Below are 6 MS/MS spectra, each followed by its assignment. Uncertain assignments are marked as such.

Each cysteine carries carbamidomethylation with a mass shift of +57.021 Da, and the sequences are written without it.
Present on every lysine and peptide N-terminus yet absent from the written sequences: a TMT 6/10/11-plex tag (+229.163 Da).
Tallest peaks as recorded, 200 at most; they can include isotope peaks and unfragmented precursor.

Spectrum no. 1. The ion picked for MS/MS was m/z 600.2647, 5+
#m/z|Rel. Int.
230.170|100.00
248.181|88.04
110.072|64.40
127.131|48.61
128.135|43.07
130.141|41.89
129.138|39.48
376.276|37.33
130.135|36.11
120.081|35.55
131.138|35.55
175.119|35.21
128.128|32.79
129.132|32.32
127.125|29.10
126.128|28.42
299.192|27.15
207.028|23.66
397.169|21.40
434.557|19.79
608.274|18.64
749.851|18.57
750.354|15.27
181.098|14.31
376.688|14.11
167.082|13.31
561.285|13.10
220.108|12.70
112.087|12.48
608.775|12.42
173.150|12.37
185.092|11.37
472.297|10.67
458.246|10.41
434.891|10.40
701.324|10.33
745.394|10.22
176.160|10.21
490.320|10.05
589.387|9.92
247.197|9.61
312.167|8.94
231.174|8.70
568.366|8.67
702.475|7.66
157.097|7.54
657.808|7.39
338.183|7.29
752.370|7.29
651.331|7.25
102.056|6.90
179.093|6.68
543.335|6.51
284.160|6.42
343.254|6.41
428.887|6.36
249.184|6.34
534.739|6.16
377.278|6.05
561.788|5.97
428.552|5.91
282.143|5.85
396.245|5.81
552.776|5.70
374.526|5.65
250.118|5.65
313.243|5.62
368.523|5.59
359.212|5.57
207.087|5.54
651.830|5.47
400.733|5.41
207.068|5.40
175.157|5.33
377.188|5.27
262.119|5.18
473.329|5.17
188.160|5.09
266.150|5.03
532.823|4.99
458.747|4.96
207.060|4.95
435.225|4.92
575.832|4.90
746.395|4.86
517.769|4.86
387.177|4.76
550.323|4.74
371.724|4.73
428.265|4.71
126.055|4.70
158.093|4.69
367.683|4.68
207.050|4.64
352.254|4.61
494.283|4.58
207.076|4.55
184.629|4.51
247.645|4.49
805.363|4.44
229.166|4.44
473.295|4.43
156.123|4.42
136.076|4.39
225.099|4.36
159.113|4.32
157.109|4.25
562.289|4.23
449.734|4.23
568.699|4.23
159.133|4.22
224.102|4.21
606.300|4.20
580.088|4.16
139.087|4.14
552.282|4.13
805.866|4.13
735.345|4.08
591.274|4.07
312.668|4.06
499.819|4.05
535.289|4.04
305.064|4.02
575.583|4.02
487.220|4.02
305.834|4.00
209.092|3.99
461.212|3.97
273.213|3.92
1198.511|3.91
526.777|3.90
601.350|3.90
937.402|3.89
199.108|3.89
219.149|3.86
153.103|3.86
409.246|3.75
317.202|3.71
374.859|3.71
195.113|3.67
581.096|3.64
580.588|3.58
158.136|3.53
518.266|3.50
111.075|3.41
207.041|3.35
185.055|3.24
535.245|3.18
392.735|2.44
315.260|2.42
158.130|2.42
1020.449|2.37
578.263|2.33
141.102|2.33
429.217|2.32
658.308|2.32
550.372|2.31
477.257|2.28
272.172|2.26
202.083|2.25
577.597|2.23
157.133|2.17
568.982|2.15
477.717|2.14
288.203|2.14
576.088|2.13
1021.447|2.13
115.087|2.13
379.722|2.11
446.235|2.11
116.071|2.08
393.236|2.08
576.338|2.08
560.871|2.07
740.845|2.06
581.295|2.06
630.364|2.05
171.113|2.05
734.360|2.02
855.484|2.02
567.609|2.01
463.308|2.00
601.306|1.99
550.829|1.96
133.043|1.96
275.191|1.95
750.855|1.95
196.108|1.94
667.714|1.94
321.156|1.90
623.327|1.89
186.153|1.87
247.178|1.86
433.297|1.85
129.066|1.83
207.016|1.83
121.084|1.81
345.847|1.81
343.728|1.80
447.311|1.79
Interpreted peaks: 175.119: y1 | 338.183: y2 | 494.283: y3 | 247.645: y3++ | 623.327: y4 | 312.167: y4++ | 752.370: y5 | 376.688: y5++ | 477.717: y7++ | 534.739: y8++ | 608.274: y9++ | 657.808: y10++ | 701.324: y11++ | 749.851: y12++ | 359.212: b1 | 400.733: b4++ | 458.246: b5++ | 305.834: b5+++ | 526.777: b6++ | 157.109: y1-H2O | 158.093: y1-NH3 | 321.156: y2-NH3 | 477.257: y3-NH3 | 606.300: y4-NH3 | 734.360: y5-H2O | 735.345: y5-NH3 | 367.683: y5-H2O++ | 937.402: y7-NH3 | 1198.511: y9-NH3 | 740.845: y12-H2O++ | 449.734: b5-NH3++ | 517.769: b6-H2O++ | 561.285: b7-H3PO4++ | 266.150: int(PSV-H2O) | 284.160: int(PSV) | 578.263: int(EERY) | 102.056: imm. E | 110.072: imm. H | 112.087: imm. R-NH3 | 120.081: imm. F | 136.076: imm. Y | 230.170: tag ion | 126.128: reporter ion | 127.125: reporter ion | 127.131: reporter ion | 128.128: reporter ion | 128.135: reporter ion | 129.132: reporter ion | 129.138: reporter ion | 130.135: reporter ion | 130.141: reporter ion | 131.138: reporter ion | 111.075: imm. H 13C | 121.084: imm. F 13C | 231.174: tag ion 13C | 312.668: y4++ 13C | 377.188: y5++ 13C | 458.747: b5++ 13C | 518.266: b6-H2O++ 13C | 535.245: y8++ 13C | 561.788: b7-H3PO4++ 13C | 562.289: b7-H3PO4++ 13C2 | 608.775: y9++ 13C | 658.308: y10++ 13C | 750.354: y12++ 13C | 750.855: y12++ 13C2
Candidates, best first: {"ERERDHS[+79.9663]PT[+79.9663]PSVFNSDEERYR isolated at M+2": "high, 95%"}
Formula: C116[13C]4H186N37[15N]O48P2
Monoisotopic mass: 2994.2861 Da

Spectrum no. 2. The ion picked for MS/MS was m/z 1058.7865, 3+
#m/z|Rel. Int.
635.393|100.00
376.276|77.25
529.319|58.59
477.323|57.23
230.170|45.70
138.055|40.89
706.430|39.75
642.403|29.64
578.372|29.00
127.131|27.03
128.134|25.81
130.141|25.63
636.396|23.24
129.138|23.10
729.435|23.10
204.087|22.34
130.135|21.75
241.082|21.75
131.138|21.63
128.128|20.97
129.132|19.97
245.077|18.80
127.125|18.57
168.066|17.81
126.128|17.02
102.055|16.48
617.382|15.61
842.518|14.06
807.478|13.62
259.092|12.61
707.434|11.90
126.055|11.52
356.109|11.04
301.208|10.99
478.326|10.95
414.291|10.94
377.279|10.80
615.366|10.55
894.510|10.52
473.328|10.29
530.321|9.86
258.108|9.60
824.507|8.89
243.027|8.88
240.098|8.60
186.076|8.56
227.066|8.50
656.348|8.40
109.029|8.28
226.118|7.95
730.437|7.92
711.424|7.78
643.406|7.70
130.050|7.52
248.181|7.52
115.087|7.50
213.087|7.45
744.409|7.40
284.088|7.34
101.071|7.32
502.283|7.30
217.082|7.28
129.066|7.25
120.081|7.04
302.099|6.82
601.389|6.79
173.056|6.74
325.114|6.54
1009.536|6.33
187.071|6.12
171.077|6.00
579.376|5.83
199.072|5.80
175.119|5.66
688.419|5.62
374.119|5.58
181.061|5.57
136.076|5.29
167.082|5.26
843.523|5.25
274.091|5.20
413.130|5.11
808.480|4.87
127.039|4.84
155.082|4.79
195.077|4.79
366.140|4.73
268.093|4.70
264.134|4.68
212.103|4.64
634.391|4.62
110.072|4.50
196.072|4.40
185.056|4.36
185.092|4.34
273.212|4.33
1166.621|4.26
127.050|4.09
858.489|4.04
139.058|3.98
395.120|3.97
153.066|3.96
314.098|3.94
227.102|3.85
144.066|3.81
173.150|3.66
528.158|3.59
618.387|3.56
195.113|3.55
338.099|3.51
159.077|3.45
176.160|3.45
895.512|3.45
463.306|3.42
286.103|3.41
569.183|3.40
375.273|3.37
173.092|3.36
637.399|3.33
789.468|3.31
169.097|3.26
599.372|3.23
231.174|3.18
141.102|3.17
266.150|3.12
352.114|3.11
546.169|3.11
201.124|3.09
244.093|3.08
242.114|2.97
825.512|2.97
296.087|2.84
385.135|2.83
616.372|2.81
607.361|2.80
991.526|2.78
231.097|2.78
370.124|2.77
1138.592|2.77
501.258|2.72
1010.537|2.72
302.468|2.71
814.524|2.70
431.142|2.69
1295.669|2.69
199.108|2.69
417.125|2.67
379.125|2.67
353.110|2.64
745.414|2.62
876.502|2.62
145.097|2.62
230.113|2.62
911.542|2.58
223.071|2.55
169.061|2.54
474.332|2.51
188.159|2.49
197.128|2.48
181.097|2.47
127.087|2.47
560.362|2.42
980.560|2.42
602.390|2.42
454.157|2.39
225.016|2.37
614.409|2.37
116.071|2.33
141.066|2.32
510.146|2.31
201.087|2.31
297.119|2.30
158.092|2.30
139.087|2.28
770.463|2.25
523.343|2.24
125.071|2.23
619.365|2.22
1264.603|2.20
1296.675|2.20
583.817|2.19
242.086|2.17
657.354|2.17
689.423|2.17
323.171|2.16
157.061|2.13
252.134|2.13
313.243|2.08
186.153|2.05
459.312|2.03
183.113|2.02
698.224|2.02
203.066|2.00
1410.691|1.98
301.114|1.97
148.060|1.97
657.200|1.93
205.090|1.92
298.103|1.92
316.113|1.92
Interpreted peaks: 376.276: y1 | 477.323: y2 | 578.372: y3 | 635.393: y4 | 706.430: y5 | 807.478: y6 | 894.510: y7 | 301.208: b1 | 414.291: b2 | 529.319: b3 | 642.403: b4 | 729.435: b5 | 842.518: b6 | 459.312: y2-H2O | 560.362: y3-H2O | 617.382: y4-H2O | 688.419: y5-H2O | 789.468: y6-H2O | 876.502: y7-H2O | 711.424: b5-H2O | 824.507: b6-H2O | 911.542: b7-H3PO4 | 1264.603: b10-H3PO4 | 273.212: a1 | 614.409: a4 | 814.524: a6 | 101.071: int(AG-CO) | 129.066: int(AG) | 141.066: int(GT-H2O) | 145.097: int(TA-CO) | 155.082: int(TA-H2O) | 159.077: int(GT) | 169.061: int(GE-H2O) | 173.056: int(GD) | 173.092: int(TA) | 183.113: int(IS-H2O) | 185.056: int(DS-H2O) | 187.071: int(GE) | 201.124: int(IS) | 203.066: int(DS) | 212.103: int(TAG-H2O) | 217.082: int(ED-CO) | 227.066: int(ED-H2O) | 230.113: int(TAG) | 231.097: int(EE-CO) | 241.082: int(EE-H2O) | 245.077: int(ED) | 259.092: int(EE) | 284.088: int(DEG-H2O) | 298.103: int(GEE-H2O) | 302.099: int(DEG) | 316.113: int(GEE) | 356.109: int(EED-H2O) | 374.119: int(EED) | 417.125: int(DEGD) | 431.142: int(GEED) | 102.055: imm. E | 230.170: tag ion | 126.128: reporter ion | 127.125: reporter ion | 127.131: reporter ion | 128.128: reporter ion | 128.134: reporter ion | 129.132: reporter ion | 129.138: reporter ion | 130.135: reporter ion | 130.141: reporter ion | 131.138: reporter ion | 231.174: tag ion 13C | 242.086: int(EE-H2O) 13C | 377.279: y1 13C | 478.326: y2 13C | 530.321: b3 13C | 579.376: y3 13C | 618.387: y4-H2O 13C | 636.396: y4 13C | 637.399: y4 13C2 | 643.406: b4 13C | 689.423: y5-H2O 13C | 707.434: y5 13C | 730.437: b5 13C | 808.480: y6 13C | 825.512: b6-H2O 13C | 843.523: b6 13C | 895.512: y7 13C
Candidates, best first: {"ALDISLS[+79.9663]S[+79.9663]GEEDEGDEEDSTAGTTK": "very high, 99%"}
Formula: C117[13C]8H204N28[15N]2O61P2
Monoisotopic mass: 3173.3468 Da

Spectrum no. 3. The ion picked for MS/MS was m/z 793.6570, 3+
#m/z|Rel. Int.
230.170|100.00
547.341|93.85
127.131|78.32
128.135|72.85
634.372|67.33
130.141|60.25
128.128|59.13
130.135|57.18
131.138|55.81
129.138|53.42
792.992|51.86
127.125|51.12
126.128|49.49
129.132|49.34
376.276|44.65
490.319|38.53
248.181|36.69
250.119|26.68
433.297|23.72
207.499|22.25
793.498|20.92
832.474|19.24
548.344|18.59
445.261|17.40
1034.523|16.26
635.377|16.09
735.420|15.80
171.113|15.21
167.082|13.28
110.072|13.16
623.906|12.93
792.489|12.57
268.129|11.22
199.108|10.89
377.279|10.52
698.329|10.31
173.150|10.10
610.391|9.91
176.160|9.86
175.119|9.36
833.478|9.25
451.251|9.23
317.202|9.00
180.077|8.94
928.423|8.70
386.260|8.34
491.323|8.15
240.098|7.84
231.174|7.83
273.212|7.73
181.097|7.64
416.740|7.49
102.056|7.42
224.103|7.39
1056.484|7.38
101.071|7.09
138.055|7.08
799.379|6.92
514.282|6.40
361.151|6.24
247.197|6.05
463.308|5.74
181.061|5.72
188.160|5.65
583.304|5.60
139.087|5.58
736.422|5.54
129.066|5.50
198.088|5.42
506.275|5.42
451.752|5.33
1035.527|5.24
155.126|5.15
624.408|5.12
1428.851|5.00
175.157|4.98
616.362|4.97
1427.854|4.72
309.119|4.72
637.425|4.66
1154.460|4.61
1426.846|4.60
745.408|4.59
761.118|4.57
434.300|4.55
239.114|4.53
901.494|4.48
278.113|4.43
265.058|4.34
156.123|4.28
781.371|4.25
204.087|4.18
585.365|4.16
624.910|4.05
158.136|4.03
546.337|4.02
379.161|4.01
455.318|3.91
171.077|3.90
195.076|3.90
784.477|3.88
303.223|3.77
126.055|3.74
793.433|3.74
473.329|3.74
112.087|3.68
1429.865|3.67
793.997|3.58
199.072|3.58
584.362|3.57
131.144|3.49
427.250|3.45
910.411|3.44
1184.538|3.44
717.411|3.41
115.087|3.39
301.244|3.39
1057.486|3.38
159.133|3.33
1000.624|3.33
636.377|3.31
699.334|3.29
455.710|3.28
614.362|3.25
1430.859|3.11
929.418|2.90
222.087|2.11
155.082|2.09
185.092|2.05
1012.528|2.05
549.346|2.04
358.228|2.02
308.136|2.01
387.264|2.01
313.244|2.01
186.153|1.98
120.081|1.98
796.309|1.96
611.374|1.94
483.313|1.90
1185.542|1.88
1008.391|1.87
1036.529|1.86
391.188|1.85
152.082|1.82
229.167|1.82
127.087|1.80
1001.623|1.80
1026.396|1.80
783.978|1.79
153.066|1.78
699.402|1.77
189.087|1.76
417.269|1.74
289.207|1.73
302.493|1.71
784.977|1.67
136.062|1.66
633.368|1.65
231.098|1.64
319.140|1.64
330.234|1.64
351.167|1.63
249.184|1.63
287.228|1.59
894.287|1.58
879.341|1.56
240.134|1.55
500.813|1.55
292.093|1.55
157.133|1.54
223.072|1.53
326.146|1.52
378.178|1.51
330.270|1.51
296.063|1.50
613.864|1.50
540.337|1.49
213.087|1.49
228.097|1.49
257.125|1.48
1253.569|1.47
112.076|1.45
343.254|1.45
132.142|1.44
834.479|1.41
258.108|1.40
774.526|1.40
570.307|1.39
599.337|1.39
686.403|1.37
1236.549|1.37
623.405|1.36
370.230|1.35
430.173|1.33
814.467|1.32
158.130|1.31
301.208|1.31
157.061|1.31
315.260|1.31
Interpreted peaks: 376.276: y1 | 433.297: y2 | 490.319: y3 | 547.341: y4 | 634.372: y5 | 735.420: y6 | 832.474: y7 | 416.740: y7++ | 317.202: b1 | 445.261: b2 | 894.287: b5 | 616.362: y5-H2O | 717.411: y6-H2O | 814.467: y7-H2O | 901.494: y8-H3PO4 | 451.251: y8-H3PO4++ | 427.250: b2-H2O | 514.282: b3-H3PO4 | 796.309: b5-H3PO4 | 1026.396: b7-H3PO4 | 1154.460: b8-H3PO4 | 289.207: a1 | 417.269: a2 | 101.071: imm. Q | 102.056: imm. E | 230.170: tag ion | 126.128: reporter ion | 127.125: reporter ion | 127.131: reporter ion | 128.128: reporter ion | 128.135: reporter ion | 129.132: reporter ion | 129.138: reporter ion | 130.135: reporter ion | 130.141: reporter ion | 131.138: reporter ion | 131.144: reporter ion | 132.142: reporter ion 13C | 231.174: tag ion 13C | 377.279: y1 13C | 434.300: y2 13C | 451.752: y8-H3PO4++ 13C | 491.323: y3 13C | 548.344: y4 13C | 549.346: y4 13C2 | 635.377: y5 13C | 636.377: y5 13C2 | 736.422: y6 13C | 833.478: y7 13C | 834.479: y7 13C2
Candidates, best first: {"SQS[+79.9663]S[+79.9663]DTEQQS[+79.9663]PTSGGGK": "low, 55%", "SQS[+79.9663]SDT[+79.9663]EQQS[+79.9663]PTSGGGK": "very low, 30%", "SQSS[+79.9663]DT[+79.9663]EQQS[+79.9663]PTSGGGK": "very low, 10%"}
The fragments leave the site open.

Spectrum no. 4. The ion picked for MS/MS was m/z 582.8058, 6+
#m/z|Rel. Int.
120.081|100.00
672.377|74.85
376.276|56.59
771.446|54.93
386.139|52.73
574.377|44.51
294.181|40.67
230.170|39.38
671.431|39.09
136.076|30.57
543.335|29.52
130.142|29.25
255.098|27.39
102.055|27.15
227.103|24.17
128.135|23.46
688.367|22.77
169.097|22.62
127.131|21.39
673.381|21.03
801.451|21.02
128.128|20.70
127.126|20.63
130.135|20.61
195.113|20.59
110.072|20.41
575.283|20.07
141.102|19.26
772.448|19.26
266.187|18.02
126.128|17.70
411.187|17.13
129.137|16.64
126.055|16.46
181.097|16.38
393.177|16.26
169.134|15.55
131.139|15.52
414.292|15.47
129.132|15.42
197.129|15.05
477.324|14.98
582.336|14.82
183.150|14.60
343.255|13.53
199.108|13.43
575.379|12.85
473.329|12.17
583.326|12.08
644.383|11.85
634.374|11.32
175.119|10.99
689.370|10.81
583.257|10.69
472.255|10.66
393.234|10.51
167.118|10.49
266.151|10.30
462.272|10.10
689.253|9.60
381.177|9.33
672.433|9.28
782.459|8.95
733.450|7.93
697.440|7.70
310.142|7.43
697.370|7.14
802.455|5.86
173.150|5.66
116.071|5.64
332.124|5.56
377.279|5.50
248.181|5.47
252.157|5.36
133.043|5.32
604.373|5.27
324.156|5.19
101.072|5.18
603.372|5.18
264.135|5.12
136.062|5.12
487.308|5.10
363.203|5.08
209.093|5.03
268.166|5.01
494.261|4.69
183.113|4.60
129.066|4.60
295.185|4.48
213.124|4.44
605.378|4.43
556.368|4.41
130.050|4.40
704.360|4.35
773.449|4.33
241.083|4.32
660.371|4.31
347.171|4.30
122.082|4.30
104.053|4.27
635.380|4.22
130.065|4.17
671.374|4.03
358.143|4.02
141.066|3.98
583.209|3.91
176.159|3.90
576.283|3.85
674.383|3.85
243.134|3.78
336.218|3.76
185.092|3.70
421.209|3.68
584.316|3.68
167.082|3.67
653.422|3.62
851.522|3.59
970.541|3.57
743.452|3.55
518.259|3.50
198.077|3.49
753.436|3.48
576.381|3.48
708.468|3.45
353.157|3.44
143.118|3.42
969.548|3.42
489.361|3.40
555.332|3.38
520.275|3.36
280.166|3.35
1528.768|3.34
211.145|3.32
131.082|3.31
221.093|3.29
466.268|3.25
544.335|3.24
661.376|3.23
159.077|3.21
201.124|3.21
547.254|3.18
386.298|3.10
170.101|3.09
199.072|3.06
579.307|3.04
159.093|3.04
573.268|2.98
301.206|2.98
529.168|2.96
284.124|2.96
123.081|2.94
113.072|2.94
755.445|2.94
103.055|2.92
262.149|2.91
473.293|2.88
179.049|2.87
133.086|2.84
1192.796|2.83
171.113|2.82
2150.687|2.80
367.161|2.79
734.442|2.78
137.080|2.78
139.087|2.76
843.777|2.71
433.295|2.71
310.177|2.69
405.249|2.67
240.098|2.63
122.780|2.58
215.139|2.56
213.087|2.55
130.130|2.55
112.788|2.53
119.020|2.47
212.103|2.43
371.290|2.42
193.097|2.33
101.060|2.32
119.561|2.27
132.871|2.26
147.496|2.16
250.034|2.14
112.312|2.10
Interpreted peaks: none
Candidates, best first: no confident match

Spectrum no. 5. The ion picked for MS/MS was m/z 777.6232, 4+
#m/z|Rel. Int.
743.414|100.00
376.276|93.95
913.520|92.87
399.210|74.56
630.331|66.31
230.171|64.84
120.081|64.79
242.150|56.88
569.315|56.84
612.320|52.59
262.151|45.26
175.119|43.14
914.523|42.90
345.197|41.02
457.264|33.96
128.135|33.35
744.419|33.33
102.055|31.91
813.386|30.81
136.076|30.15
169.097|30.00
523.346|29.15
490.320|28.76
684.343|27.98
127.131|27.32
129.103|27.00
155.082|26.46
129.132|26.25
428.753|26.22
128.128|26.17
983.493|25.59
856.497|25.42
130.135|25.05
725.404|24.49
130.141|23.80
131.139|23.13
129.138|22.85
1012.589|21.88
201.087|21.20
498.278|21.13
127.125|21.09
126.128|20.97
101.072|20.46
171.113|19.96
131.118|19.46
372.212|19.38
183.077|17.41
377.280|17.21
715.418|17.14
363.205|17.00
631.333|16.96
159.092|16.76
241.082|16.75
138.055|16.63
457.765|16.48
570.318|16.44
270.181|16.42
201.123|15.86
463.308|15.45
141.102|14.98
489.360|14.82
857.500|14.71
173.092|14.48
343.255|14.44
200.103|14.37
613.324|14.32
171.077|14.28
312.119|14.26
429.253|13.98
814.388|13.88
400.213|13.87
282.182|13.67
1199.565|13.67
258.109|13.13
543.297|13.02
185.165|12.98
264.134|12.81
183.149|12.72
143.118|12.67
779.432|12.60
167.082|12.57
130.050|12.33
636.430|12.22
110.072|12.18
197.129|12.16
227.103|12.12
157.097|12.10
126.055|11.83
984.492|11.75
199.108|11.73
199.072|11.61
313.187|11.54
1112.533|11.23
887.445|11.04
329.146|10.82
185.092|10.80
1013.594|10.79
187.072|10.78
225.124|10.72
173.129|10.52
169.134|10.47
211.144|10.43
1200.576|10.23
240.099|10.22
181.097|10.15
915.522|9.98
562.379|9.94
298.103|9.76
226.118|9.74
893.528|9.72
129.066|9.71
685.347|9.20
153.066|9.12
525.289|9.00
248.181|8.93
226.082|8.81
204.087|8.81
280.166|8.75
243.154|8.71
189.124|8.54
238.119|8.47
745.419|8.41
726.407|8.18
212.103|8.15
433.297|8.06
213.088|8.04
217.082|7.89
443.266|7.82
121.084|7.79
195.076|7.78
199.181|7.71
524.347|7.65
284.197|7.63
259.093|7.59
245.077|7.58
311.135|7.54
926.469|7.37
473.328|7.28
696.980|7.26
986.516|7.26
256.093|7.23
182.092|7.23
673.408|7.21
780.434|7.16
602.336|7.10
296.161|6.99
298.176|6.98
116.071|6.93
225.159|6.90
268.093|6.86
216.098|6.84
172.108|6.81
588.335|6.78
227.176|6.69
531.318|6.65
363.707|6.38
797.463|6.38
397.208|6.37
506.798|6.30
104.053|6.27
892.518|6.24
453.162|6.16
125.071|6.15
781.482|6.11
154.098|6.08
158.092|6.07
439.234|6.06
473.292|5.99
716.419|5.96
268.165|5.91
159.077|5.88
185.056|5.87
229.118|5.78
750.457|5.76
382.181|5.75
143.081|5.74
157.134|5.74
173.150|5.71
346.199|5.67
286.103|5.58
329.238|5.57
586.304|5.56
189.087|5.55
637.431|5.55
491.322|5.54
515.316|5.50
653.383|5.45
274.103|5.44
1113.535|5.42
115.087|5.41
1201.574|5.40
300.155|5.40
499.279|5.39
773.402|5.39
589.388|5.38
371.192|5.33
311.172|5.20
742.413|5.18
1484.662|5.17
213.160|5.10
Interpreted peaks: none
Candidates, best first: no peptide assigned

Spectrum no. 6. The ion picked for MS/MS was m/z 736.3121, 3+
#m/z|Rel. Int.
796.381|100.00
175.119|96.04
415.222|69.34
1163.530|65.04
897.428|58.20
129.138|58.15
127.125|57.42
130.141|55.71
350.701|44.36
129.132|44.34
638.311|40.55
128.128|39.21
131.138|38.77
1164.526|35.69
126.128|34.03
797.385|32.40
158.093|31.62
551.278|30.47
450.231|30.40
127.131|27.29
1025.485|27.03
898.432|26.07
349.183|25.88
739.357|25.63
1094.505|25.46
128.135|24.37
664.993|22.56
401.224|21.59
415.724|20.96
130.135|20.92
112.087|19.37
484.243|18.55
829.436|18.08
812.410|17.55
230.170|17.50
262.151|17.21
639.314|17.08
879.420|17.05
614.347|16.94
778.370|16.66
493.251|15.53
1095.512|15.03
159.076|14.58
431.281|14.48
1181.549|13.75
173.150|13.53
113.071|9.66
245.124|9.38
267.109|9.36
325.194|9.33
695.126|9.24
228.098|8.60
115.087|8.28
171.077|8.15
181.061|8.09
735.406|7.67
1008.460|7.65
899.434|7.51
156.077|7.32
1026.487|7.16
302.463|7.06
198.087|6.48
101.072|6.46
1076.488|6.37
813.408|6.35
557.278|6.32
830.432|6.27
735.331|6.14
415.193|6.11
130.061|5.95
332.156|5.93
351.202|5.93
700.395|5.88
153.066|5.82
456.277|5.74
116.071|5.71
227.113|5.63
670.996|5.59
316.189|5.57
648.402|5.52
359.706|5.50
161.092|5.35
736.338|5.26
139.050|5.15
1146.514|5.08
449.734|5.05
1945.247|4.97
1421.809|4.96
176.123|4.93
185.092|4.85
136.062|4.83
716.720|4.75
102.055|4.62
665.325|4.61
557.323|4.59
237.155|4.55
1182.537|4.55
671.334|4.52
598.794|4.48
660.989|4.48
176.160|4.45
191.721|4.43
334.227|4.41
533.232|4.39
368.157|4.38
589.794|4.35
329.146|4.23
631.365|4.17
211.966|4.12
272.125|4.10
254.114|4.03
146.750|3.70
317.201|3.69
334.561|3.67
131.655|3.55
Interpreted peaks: none
Candidates, best first: unidentified

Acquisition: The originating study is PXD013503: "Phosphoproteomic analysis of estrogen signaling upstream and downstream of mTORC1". The sample was sourced from Homo sapiens. MS used: Q Exactive.